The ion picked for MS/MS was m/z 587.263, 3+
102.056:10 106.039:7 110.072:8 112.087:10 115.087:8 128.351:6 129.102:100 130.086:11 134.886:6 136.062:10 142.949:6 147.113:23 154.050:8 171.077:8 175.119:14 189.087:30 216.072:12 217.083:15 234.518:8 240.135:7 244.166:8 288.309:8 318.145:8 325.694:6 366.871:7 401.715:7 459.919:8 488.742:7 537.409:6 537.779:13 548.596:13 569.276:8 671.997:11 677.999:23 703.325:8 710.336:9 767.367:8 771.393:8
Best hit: no reliable match
Measured neutral mass: 1758.767 Da

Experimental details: In terms of species, the sample is from Homo sapiens. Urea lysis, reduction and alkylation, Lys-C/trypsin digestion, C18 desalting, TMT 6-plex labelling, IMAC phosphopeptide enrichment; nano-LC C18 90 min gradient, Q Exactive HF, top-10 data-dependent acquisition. Experimental condition: material: cultured cells (cell line). Note that the instrument was Q Exactive HF.